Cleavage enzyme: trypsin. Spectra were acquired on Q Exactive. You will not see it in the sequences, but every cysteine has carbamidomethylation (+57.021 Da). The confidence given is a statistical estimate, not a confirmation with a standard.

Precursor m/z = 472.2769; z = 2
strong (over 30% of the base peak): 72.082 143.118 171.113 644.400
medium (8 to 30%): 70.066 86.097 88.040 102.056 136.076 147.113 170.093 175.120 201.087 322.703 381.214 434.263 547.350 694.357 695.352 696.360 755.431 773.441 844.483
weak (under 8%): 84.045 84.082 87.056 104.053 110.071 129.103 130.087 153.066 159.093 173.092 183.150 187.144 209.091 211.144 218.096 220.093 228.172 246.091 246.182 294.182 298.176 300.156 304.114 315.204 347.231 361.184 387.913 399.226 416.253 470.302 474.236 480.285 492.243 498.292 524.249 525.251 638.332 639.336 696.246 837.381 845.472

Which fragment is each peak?
70.066 immonium P | 72.082 immonium V | 84.045 immonium E-H2O | 84.082 immonium K-NH3 | 86.097 immonium L/I | 102.056 immonium E | 129.103 y1-H2O | 130.087 y1-NH3 | 143.118 a2 | 147.113 y1 | 171.113 b2 | 173.092 AE-CO internal | 183.150 PL-CO internal | 201.087 AE internal | 211.144 PL internal | 228.172 y2-H2O | 246.182 y2 | 298.176 PLS internal | 300.156 b3 | 322.703 y6²⁺ | 347.231 y3 | 399.226 PLST internal | 416.253 y4-H2O | 434.263 y4 | 498.292 PLSTV internal | 547.350 y5 | 644.400 y6 | 755.431 y7-H2O | 773.441 y7 | 844.483 y8

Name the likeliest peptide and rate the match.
{"VAEPLSTVK": "99%"}

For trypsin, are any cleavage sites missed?
No missed sites.

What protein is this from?
RRM domain-containing protein (FUG_LOCUS257890, A0A2H3G6G4, Gibberella zeae), residues 14 to 22.